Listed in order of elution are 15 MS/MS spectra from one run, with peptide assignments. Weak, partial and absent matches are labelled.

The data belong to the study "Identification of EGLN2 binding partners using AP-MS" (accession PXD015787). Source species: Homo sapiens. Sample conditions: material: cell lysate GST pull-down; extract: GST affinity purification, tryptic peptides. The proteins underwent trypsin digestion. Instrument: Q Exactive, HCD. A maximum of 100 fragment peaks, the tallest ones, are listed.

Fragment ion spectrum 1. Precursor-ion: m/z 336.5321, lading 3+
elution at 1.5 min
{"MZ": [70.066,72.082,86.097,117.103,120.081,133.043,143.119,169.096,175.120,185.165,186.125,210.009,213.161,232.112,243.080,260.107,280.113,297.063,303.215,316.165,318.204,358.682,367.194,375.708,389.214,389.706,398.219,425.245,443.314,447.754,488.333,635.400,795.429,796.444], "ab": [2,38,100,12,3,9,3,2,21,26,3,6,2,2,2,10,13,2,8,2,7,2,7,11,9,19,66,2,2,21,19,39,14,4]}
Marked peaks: 175.12 y1, 303.22 y2, 488.33 y3, 635.40 y4, 318.20 y4 2+, 795.43 y5, 398.22 y5 2+, 447.75 y6 2+, 213.16 b2, 389.71 y5-NH3 2+, 185.17 a2, 232.11 internal-VC(cam)-CO, 260.11 internal-VC(cam), 72.08 immonium V, 86.10 immonium L/I, 120.08 immonium F, 133.04 immonium C(cam)
Peptide candidates:
1) LVC(cam)FK(cam)KR: fair

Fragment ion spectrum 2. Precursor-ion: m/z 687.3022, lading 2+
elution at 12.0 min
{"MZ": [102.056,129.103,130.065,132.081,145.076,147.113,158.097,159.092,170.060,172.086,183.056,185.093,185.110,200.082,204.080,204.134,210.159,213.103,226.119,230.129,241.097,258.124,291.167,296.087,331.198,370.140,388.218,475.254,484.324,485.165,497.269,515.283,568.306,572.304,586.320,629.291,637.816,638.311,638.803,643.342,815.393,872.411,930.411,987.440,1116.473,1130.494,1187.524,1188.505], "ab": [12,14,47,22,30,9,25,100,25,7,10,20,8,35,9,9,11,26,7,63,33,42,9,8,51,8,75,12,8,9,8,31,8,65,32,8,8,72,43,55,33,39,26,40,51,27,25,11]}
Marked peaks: no assignments
Peptide candidates: not identified

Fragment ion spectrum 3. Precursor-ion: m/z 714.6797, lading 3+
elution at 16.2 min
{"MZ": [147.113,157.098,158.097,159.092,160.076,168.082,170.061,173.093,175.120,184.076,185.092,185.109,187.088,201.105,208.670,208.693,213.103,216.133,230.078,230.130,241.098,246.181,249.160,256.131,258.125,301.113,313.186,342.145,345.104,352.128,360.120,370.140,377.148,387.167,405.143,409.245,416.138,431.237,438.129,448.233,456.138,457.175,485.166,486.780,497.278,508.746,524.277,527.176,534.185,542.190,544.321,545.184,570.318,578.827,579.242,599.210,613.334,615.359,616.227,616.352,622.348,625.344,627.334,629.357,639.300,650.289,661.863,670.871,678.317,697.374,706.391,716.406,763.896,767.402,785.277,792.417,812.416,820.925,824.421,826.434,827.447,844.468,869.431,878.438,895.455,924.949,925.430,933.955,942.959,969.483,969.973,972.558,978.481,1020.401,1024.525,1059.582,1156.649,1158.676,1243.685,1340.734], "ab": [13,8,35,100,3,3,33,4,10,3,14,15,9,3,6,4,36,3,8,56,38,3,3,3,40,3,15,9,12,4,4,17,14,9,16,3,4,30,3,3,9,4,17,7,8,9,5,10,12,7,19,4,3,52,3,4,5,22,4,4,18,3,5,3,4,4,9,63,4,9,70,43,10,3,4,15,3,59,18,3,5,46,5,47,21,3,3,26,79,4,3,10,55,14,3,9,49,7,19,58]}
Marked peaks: 147.11 y1, 246.18 y2, 820.93 y13 2+, 878.44 y14 2+, 942.96 y15 2+, 978.48 y16 2+, 258.13 b2, 387.17 b3, 812.42 y13-NH3 2+, 869.43 y14-H2O 2+, 933.96 y15-H2O 2+, 969.48 y16-H2O 2+, 969.97 y16-NH3 2+, 230.13 a2, 159.09 immonium W
Peptide candidates:
1) WAEDQNSLLKM(ox)IRQEVK plus a calcium ion in place of two protons (+37.947 Da), site not determined: tentative

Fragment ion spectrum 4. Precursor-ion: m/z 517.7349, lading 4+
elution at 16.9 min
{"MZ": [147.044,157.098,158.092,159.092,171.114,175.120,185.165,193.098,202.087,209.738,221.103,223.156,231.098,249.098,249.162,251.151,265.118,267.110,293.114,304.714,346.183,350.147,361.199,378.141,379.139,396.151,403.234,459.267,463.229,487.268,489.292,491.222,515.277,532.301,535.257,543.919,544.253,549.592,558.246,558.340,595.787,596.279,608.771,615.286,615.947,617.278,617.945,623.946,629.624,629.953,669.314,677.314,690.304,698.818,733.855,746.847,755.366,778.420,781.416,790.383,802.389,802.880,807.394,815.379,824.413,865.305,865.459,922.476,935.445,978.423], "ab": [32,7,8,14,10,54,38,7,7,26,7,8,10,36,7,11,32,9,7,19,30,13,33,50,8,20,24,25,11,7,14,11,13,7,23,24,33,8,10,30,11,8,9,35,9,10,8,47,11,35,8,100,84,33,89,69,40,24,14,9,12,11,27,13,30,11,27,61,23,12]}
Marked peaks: no assignments
Peptide candidates: unidentified

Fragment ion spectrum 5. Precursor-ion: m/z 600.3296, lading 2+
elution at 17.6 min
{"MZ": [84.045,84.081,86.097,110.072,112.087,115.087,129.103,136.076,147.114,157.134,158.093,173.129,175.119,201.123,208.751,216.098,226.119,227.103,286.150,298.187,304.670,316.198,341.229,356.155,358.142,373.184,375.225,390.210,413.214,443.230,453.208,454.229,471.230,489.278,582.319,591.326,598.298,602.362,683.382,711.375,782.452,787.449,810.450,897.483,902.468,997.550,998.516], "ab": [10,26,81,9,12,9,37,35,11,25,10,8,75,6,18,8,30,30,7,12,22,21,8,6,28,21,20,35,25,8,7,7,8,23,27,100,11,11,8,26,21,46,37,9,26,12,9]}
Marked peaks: 175.12 y1, 390.21 y3, 489.28 y4, 602.36 y5, 787.45 y7, 902.47 y8, 298.19 b2, 413.21 b3, 598.30 b5, 711.38 b6, 810.45 b7, 897.48 b8, 158.09 y1-NH3, 286.15 y2-NH3, 373.18 y3-NH3, 443.23 y8-NH3 2+, 453.21 b4-NH3, 683.38 a6, 782.45 a7, 591.33 p-H2O 2+, 216.10 internal-SQ, 84.05 immonium Q-NH3, 86.10 immonium L/I, 112.09 immonium R-NH3
Peptide candidates:
1) (fo)-LRDGQLVSQR: good

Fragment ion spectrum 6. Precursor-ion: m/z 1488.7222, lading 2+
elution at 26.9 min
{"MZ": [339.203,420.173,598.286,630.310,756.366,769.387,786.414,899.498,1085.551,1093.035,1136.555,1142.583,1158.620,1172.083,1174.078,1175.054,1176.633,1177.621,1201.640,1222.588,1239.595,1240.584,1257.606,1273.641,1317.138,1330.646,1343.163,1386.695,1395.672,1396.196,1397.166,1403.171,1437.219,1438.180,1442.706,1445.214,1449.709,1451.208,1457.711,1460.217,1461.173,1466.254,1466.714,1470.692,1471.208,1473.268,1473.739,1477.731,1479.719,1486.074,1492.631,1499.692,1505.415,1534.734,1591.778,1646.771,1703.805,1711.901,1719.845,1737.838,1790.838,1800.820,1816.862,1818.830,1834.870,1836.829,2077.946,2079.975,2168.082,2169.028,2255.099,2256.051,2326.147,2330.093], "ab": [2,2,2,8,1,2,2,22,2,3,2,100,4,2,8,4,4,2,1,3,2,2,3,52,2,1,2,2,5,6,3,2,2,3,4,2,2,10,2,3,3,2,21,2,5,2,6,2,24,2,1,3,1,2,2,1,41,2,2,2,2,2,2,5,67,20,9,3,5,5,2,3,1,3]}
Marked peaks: 420.17 y4, 630.31 y6, 786.41 y7, 899.50 y8, 1085.55 y10, 1142.58 y11, 1257.61 y12, 1442.71 y14, 1499.69 y15, 1646.77 y16, 1703.81 y17, 1818.83 y18, 1093.04 y21 2+, 1136.56 y22 2+, 1172.08 y23 2+, 1158.62 b12, 1273.64 b13, 1330.65 b14, 1477.73 b15, 1534.73 b16, 1591.78 b17, 1719.85 b18, 1834.87 b19, 2077.95 b22, 1174.08 b24 2+, 1222.59 b25 2+, 1343.16 b27 2+, 1386.70 b28 2+, 1451.21 b29 2+, 769.39 y7-NH3, 1239.60 y12-H2O, 1240.58 y12-NH3, 1800.82 y18-H2O, 2255.10 y22-NH3, 2326.15 y23-NH3, 1816.86 b19-H2O, 2330.09 b24-NH3, 1479.72 p-H2O 2+, 339.20 internal-PLQ
Peptide candidates:
1) ATATSTTASPLRDGFGGQDGGELRPLQSEG: firm

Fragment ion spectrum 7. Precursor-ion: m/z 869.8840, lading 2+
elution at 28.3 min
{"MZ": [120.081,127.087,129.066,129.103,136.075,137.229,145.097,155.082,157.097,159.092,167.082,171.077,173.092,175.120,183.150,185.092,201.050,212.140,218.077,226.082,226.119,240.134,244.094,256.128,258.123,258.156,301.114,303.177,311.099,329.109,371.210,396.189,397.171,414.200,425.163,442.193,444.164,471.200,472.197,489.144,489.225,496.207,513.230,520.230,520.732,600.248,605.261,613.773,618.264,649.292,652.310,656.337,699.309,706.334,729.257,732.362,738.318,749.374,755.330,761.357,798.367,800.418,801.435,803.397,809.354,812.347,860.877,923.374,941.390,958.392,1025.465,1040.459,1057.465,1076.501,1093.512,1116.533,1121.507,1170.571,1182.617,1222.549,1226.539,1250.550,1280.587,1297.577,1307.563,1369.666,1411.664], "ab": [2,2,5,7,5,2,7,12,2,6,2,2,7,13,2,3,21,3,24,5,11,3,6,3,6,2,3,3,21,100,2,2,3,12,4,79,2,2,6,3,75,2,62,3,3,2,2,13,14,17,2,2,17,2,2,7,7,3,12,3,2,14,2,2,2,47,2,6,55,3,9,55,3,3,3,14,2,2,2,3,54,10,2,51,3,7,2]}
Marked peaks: 175.12 y1, 489.23 y4, 618.26 y5, 755.33 y6, 812.35 y7, 941.39 y8, 471.20 y8 2+, 1040.46 y9, 520.73 y9 2+, 1226.54 y10, 613.77 y10 2+, 1297.58 y11, 649.29 y11 2+, 201.05 b2, 329.11 b3, 442.19 b4, 513.23 b5, 699.31 b6, 1121.51 b10, 1250.55 b11, 472.20 y4-NH3, 923.37 y8-H2O, 605.26 y10-NH3 2+, 761.36 y13-NH3 2+, 311.10 b3-H2O, 425.16 b4-NH3, 496.21 b5-NH3, 301.11 a3, 414.20 a4, 1093.51 a10, 1222.55 a11, 860.88 p-H2O 2+, 127.09 internal-PG-CO, 155.08 internal-PG, 244.09 internal-DQ, 258.12 internal-AW, 371.21 internal-IAW, 159.09 immonium W
Peptide candidates:
1) (fo)-GDQIAWVEGHEPGC(cam)R: good

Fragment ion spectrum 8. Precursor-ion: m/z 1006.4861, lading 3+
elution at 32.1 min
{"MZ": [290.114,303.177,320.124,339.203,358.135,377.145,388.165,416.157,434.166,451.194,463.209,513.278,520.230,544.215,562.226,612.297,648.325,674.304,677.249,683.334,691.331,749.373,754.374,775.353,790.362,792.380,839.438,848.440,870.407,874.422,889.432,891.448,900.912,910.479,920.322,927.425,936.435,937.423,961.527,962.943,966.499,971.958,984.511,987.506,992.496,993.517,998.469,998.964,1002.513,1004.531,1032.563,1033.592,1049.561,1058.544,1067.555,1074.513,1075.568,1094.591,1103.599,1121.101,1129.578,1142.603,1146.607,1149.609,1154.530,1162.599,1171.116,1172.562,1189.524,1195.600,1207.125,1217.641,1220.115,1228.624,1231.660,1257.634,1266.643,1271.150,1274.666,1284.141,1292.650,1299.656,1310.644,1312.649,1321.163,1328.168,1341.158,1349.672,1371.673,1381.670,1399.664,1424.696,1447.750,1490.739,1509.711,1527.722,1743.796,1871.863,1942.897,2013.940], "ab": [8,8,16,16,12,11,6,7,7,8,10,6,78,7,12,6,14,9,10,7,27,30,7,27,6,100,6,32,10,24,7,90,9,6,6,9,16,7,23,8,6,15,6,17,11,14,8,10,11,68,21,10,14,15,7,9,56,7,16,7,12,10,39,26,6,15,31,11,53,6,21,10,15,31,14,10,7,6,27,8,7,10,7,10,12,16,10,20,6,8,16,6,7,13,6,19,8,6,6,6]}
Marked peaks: 303.18 y2, 463.21 y3, 520.23 y4, 691.33 y5, 792.38 y6, 891.45 y7, 1004.53 y8, 1075.57 y9, 1146.61 y10, 1217.64 y11, 1274.67 y12, 1490.74 y14, 1049.56 y19 2+, 1142.60 y21 2+, 1171.12 y22 2+, 1228.62 y23 2+, 1292.65 y24 2+, 1321.16 y25 2+, 1349.67 y26 2+, 320.12 b3, 377.15 b4, 434.17 b5, 562.23 b6, 677.25 b7, 1189.52 b12, 1399.66 b14, 1527.72 b15, 1743.80 b17, 900.91 b18 2+, 1871.86 b19, 936.44 b19 2+, 1942.90 b20, 971.96 b20 2+, 2013.94 b21, 674.30 y5-NH3, 775.35 y6-NH3, 874.42 y7-NH3, 987.51 y8-NH3, 1058.54 y9-NH3, 1129.58 y10-NH3, 1257.63 y12-NH3, 984.51 y18-NH3 2+, 1162.60 y22-NH3 2+, 1220.12 y23-NH3 2+, 1284.14 y24-NH3 2+, 1312.65 y25-NH3 2+, 1341.16 y26-NH3 2+, 416.16 b5-H2O, 544.22 b6-H2O, 1509.71 b15-H2O, 927.43 b19-H2O 2+, 962.94 b20-H2O 2+, 998.47 b21-H2O 2+, 998.96 b21-NH3 2+, 1371.67 a14, 339.20 internal-PLQ, 358.14 internal-GGQD, 612.30 internal-PLQSEG
Peptide candidates:
1) DGFGGQDGGELRPLQSEGAAALVTK(carb)GC(cam)QR: good

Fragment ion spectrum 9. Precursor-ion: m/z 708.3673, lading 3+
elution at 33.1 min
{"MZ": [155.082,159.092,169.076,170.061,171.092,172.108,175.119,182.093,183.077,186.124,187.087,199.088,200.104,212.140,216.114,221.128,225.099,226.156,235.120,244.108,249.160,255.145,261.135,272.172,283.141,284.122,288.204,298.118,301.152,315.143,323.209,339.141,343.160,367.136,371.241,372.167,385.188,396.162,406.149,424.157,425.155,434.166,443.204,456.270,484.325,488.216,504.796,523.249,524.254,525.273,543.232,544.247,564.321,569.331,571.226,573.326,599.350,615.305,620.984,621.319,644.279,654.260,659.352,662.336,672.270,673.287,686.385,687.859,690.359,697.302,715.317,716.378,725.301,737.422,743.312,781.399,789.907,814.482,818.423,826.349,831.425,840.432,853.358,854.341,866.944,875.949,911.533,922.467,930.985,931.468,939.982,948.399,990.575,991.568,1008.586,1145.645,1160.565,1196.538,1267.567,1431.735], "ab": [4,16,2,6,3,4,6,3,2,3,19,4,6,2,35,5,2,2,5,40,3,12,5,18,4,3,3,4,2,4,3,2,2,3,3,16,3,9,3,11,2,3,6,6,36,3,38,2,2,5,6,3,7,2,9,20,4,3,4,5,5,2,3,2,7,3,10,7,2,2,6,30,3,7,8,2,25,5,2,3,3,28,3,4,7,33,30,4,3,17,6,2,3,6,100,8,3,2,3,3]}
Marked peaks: no assignments
Peptide candidates: unknown

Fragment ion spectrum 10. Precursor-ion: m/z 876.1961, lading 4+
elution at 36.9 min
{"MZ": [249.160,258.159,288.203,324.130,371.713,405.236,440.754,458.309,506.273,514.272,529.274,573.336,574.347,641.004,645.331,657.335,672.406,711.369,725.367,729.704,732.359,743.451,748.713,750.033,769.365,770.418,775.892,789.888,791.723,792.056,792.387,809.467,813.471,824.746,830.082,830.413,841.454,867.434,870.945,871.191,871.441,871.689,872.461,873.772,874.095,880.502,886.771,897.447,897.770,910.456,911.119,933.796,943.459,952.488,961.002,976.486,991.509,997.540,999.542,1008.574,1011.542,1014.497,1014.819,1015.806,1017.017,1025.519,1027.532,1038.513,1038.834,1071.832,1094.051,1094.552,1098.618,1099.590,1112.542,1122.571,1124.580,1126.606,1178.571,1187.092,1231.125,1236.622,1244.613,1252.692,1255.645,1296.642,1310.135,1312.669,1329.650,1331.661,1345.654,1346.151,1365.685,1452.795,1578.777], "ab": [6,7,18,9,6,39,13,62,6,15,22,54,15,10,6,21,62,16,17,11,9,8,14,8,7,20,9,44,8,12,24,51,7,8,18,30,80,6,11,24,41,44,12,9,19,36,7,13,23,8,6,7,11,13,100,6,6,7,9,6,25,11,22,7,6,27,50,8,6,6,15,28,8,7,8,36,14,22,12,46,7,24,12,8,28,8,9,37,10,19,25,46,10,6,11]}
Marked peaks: 288.20 y2, 458.31 y4, 573.34 y5, 672.41 y6, 809.47 y7, 405.24 y7 2+, 880.50 y8, 440.75 y8 2+, 1011.54 y9, 506.27 y9 2+, 1252.69 y12, 1452.80 y14, 911.12 y25 3+, 991.51 y27 3+, 529.27 b5, 657.34 b6, 770.42 b7, 841.45 b8, 1027.53 b9, 514.27 b9 2+, 1126.61 b10, 1255.65 b11, 1312.67 b12, 725.37 b13 2+, 1578.78 b14, 789.89 b14 2+, 1038.83 b29 3+, 1236.62 b23-H2O 2+, 999.54 a9, 871.44 p-H2O 4+, 871.69 p-NH3 4+, 324.13 internal-EGH
Peptide candidates:
1) SIRGDQIAWVEGHEPGC(cam)RSIGALMAHVDAVIR isolated at M+1: firm

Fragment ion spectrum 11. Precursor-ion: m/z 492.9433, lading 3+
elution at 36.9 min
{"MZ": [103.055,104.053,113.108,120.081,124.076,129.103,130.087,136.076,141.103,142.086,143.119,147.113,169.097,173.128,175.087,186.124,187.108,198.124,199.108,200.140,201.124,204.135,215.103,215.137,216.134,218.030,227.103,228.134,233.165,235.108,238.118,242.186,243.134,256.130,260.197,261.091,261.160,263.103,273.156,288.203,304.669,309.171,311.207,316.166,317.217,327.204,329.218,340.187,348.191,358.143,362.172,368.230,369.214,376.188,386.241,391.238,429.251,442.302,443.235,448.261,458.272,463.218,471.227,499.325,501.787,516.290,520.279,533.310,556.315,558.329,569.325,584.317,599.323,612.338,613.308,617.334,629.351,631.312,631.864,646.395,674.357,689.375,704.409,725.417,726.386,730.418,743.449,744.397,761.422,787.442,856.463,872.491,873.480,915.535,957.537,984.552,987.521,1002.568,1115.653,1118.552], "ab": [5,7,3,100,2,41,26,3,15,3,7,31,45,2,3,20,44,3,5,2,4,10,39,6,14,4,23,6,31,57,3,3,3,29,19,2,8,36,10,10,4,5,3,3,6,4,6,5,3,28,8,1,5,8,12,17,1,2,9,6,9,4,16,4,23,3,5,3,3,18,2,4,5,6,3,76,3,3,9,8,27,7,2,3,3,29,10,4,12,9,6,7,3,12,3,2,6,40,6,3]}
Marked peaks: 147.11 y1, 260.20 y2, 391.24 y3, 520.28 y4, 617.33 y5, 309.17 y5 2+, 730.42 y6, 915.54 y7, 458.27 y7 2+, 1002.57 y8, 501.79 y8 2+, 1115.65 y9, 558.33 y9 2+, 631.86 y10 2+, 689.38 y11 2+, 215.10 b2, 362.17 b3, 957.54 b8, 129.10 y1-H2O, 130.09 y1-NH3, 242.19 y2-H2O, 599.32 y5-H2O, 984.55 y8-H2O, 187.11 a2, 173.13 internal-LS-CO, 199.11 internal-PE-CO, 201.12 internal-LS, 227.10 internal-PE, 233.17 internal-FL-CO, 235.11 internal-DF-CO, 261.09 internal-EM, 261.16 internal-FL, 263.10 internal-DF, 273.16 internal-SK(cam), 340.19 internal-LPE, 348.19 internal-FLS, 358.14 internal-PEM, 368.23 internal-LSK(cam)-H2O, 376.19 internal-DFL, 386.24 internal-LSK(cam), 463.22 internal-DFLS, 471.23 internal-LPEM, 499.33 internal-LSK(cam)L, 533.31 internal-FLSK(cam), 104.05 immonium M, 120.08 immonium F
Peptide candidates:
1) VDFLSK(cam)LPEMLK: fair

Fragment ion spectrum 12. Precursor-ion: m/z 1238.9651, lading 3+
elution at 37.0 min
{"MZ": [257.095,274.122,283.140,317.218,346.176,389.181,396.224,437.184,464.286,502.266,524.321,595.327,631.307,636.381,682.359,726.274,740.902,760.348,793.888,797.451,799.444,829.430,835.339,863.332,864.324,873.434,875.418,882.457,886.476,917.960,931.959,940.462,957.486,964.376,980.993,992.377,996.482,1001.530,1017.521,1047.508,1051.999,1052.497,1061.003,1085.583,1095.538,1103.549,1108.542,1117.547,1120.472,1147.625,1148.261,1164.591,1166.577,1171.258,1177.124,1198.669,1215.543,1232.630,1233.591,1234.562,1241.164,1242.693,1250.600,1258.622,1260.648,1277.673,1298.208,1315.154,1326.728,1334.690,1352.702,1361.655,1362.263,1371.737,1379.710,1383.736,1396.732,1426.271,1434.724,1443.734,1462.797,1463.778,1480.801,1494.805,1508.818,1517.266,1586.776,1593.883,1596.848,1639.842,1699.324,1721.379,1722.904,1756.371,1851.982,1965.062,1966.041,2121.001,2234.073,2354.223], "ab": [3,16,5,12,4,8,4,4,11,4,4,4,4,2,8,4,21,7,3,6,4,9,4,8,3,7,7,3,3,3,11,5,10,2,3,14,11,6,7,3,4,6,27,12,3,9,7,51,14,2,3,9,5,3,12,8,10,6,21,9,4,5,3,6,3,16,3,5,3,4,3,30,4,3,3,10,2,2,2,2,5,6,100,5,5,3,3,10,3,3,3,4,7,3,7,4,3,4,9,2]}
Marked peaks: 317.22 y3, 464.29 y4, 595.33 y5, 682.36 y6, 829.43 y7, 957.49 y8, 1085.58 y9, 1198.67 y10, 1326.73 y11, 1383.74 y12, 1480.80 y13, 740.90 y13 2+, 1593.88 y14, 797.45 y14 2+, 1722.90 y15, 1851.98 y16, 1965.06 y17, 1177.12 y20 2+, 1241.16 y21 2+, 1426.27 y24 2+, 1494.81 y25 2+, 274.12 b2, 437.18 b3, 726.27 b6, 863.33 b7, 992.38 b8, 1120.47 b9, 1361.66 b11, 1586.78 b13, 793.89 b13 2+, 875.42 b14 2+, 931.96 b15 2+, 996.48 b16 2+, 2121.00 b17, 1061.00 b17 2+, 2234.07 b18, 1117.55 b18 2+, 1258.62 b21 2+, 1315.15 b22 2+, 1699.32 b28 2+, 940.46 y8-NH3, 1462.80 y13-H2O, 1463.78 y13-NH3, 1215.54 b10-H2O, 1052.00 b17-H2O 2+, 1052.50 b17-NH3 2+, 1108.54 b18-H2O 2+, 1434.72 b24-NH3 2+, 835.34 a7, 1232.63 p-H2O 3+, 283.14 internal-PGQ, 389.18 internal-PQY, 396.22 internal-LPGQ, 502.27 internal-PQYL, 524.32 internal-PGQLK, 631.31 internal-PQYLE, 760.35 internal-PQYLEE
Peptide candidates:
1) LC(cam)YSSDHEKLKPQYLEELPGQLKQFSMFLGK isolated at M+1: firm

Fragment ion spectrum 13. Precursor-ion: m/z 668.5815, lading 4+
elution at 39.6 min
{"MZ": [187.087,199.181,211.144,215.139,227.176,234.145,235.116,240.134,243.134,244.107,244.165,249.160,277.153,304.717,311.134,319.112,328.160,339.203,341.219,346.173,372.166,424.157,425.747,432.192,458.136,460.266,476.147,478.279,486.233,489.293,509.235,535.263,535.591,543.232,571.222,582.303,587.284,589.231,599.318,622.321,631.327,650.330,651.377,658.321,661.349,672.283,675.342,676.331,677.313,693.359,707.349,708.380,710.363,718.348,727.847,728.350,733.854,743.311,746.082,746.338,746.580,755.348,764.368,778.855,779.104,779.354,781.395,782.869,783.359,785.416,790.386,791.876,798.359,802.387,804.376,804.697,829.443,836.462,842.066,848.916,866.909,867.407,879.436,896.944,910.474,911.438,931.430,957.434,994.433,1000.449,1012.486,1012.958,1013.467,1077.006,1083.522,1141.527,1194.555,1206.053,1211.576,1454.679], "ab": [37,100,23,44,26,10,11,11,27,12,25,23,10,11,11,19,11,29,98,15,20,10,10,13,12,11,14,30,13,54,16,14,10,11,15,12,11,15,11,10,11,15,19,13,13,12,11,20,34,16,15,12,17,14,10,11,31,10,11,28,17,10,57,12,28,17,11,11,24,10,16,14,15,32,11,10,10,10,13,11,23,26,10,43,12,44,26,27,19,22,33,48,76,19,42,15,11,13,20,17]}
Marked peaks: 244.17 y2, 341.22 y3, 478.28 y4, 650.33 y6, 707.35 y7, 764.37 y8, 911.44 y9, 1012.49 y10, 1083.52 y11, 1211.58 y12, 1454.68 y14, 727.85 y14 2+, 791.88 y15 2+, 896.94 y17 2+, 346.17 b3, 509.24 b4, 622.32 b5, 693.36 b6, 879.44 b7, 460.27 y4-H2O, 1194.56 y12-NH3, 782.87 y15-H2O 2+, 783.36 y15-NH3 2+, 328.16 b3-H2O, 675.34 b6-H2O, 676.33 b6-NH3, 1206.05 b22-NH3 2+, 339.20 internal-PLQ, 372.17 internal-QGW, 582.30 internal-PLQGW, 710.36 internal-PLQGWQ, 728.35 y14 2+ isotope
Peptide candidates:
1) SSK(carb)YIAWPLQGWQATFGGGDHPPK: good
2) (carb)-SSKYIAWPLQGWQATFGGGDHPPK: speculative
The site of the modification is ambiguous.

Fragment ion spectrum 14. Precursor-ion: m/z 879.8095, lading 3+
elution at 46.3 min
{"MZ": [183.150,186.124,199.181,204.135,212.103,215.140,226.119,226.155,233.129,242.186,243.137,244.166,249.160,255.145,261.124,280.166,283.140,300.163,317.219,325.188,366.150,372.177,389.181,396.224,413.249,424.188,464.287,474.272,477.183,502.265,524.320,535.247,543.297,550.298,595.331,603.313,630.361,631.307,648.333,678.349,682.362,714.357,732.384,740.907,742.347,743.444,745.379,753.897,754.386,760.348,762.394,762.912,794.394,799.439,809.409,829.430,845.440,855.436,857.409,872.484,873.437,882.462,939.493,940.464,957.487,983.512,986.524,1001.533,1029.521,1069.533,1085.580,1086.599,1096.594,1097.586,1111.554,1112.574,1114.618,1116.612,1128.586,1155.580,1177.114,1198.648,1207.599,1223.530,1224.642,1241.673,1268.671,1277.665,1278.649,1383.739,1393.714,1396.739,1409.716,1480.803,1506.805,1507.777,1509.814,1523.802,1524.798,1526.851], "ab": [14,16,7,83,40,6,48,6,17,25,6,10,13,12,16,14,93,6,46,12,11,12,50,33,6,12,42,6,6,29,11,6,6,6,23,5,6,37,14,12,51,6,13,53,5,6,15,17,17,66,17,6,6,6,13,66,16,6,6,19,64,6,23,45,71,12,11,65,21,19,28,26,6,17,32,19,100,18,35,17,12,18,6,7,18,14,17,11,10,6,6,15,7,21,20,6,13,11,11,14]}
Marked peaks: 204.14 y2, 317.22 y3, 464.29 y4, 595.33 y5, 682.36 y6, 829.43 y7, 957.49 y8, 1128.59 y9, 1241.67 y10, 1523.80 y13, 242.19 b2, 630.36 b5, 743.44 b6, 872.48 b7, 1001.53 b8, 1114.62 b9, 1396.74 b12, 1509.81 b13, 186.12 y2-H2O, 940.46 y8-NH3, 1111.55 y9-NH3, 1224.64 y10-NH3, 1409.72 y12-NH3, 753.90 y13-NH3 2+, 983.51 b8-H2O, 1096.59 b9-H2O, 1097.59 b9-NH3, 226.12 internal-PQ, 226.16 internal-KP, 283.14 internal-PGQ, 366.15 internal-FSM, 372.18 internal-LEE, 389.18 internal-PQY, 396.22 internal-LPGQ, 413.25 internal-QLK(carb), 502.27 internal-PQYL, 631.31 internal-PQYLE, 760.35 internal-PQYLEE, 1524.80 y13 isotope
Peptide candidates:
1) LKPQYLEELPGQLK(carb)QFSMFLGK: good

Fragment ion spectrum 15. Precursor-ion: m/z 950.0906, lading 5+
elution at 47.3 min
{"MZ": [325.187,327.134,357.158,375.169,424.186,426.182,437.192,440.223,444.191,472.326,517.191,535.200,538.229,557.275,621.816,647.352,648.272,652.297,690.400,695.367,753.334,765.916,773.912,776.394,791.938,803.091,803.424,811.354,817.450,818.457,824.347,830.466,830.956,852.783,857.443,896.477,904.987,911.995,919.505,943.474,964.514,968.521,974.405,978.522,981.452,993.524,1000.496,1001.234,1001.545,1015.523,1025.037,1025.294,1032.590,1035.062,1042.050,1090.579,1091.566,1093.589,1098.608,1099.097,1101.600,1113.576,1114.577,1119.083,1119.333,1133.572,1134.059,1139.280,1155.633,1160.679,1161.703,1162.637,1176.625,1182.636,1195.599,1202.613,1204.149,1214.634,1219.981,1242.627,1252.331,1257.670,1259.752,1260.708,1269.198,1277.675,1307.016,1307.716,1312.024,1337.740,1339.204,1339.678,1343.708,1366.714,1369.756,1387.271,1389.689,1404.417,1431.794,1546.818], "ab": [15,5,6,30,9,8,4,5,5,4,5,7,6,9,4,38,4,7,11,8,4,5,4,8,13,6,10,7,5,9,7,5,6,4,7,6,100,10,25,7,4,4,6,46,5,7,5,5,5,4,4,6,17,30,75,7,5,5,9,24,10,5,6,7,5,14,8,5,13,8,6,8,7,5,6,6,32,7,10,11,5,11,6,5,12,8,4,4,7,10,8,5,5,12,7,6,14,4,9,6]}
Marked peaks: 647.35 y5, 776.39 y6, 1369.76 y12, 791.94 y14 2+, 904.99 y16 2+, 978.52 y17 2+, 1035.06 y18 2+, 1099.10 y19 2+, 1155.63 y20 2+, 1269.20 y23 2+, 1387.27 y25 2+, 1139.28 y30 3+, 1219.98 y32 3+, 1257.67 y33 3+, 1312.02 y34 3+, 375.17 b3, 535.20 b4, 811.35 b6, 974.41 b7, 896.48 y16-NH3 2+, 1090.58 y19-NH3 2+, 357.16 b3-H2O, 517.19 b4-H2O, 327.13 internal-YY, 440.22 internal-PEGR
Peptide candidates:
1) C(cam)ITC(cam)IYYLNQNWDVKVHGGLLQIFPEGRPVVANIEPLFDR isolated at M+2: fair